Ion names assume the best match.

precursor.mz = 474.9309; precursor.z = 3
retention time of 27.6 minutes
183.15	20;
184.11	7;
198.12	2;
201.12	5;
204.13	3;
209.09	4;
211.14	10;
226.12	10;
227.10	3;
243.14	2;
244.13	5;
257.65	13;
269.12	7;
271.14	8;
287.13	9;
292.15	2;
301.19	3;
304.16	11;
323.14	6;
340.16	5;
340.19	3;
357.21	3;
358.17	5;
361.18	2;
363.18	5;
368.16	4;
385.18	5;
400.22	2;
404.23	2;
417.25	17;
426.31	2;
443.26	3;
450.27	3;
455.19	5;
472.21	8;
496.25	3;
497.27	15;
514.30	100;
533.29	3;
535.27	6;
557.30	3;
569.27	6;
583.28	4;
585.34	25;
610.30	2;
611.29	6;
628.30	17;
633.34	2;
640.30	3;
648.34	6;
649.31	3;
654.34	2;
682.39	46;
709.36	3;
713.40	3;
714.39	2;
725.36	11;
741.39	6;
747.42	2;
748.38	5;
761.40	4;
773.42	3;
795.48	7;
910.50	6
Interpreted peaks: 304.16 [y2+], 417.25 [y3+], 514.30 [y4+], 257.65 [y4++], 585.34 [y5+], 682.39 [y6+], 795.48 [y7+], 910.50 [y8+], 271.14 [b2+], 385.18 [b3+], 628.30 [b5+], 741.39 [b6+], 287.13 [y2-NH3+], 400.22 [y3-NH3+], 497.27 [y4-NH3+], 368.16 [b3-NH3+], 496.25 [b4-NH3+], 611.29 [b5-NH3+], 243.14 [a2+], 713.40 [a6+], 183.15 [LP-CO internal], 211.14 [LP internal], 244.13 [KD internal], 357.21 [KDL internal], 358.17 [NKD internal]
Leading candidate: [Carbamidomethyl]-VNNKDLPAPIER - more likely than not
Measured neutral mass: 1421.771 Da

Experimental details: Peptides were produced with trypsin as the protease. MS instrument: Q Exactive | fragmentation: HCD.